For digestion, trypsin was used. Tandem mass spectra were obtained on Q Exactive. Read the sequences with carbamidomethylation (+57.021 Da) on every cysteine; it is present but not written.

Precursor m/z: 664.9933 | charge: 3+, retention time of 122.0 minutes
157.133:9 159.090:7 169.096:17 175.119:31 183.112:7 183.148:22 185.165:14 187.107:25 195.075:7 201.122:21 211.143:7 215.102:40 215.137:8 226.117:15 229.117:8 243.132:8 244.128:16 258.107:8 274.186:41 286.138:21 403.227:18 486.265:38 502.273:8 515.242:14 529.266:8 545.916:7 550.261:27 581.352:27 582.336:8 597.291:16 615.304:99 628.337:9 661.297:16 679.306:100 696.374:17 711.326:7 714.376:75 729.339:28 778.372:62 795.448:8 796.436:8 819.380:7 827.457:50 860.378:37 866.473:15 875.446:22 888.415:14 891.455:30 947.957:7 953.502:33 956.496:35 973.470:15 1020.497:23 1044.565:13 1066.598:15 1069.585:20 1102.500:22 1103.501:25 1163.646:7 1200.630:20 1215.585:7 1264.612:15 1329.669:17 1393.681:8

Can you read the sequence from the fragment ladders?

Precursor m/z = 664.9933, charge = 3+, neutral mass = 1991.958 Da.

y ions in order from the C-terminus, measured from water plus a proton (19.018):
y1 175.119: +156.101 = R
y2 274.186: +99.067 = V
y3 403.227: +129.041 = E
y4 550.261: +147.034 = M(+15.99)
y5 679.306: +129.045 = E
y6 778.372: +99.066 = V
y7 891.455: +113.083 = L/I
y8 1020.497: +129.042 = E
y10 1264.612: +244.115 = tentatively F + P, or L/I + M, order unknown
From the last y ion to the intact peptide (MH+): 728.35 = an unresolved gap

From the N-terminus, the b series, with one proton (1.007) as its origin:
b2 215.102: +214.095 = tentatively D + V, order unknown
b3 286.138: +71.036 = A
b ion 729.339: +443.201 = an unresolved gap
b ion 860.378: +131.039 = M
b ion 973.470: +113.092 = L/I
b ion 1102.500: +129.030 = E
b ion 1215.585: +113.085 = L/I

Together the steps give {214.095}A{443.201}MLELVEM(+15.99)EVR, with each open stretch written as its mass. Read L as L or I.

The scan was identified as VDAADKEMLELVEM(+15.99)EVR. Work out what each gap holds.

VD weighs 214.095, for the gap of 214.095.
ADKE weighs 443.202, for the gap of 443.201.
Calculated mass 1991.954 Da; observed 1991.958 Da.

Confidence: 99%
Fragment annotation:
y1+ 175.12
a2+ 187.11
int VE-CO 201.12
b2+ 215.10
int LE-CO 215.14
int VE 229.12
int LE 243.13
int DK 244.13
int DAA 258.11
y2+ 274.19
b3+ 286.14
y3+ 403.23
y4-CH4SO+ 486.27
y4+ 550.26
y5-CH4SO+ 615.30
y5-H2O+ 661.30
y5+ 679.31
b7-H2O+ 711.33
y6-CH4SO+ 714.38
b7+ 729.34
y6+ 778.37
y7-CH4SO+ 827.46
b8+ 860.38
y7+ 891.46
y8-CH4SO+ 956.50
b9+ 973.47
y8+ 1020.50
y9-CH4SO+ 1069.59
b10+ 1102.50
b10+ isotope 1103.50
y10-CH4SO+ 1200.63
b11+ 1215.59
y10+ 1264.61
y11-CH4SO+ 1329.67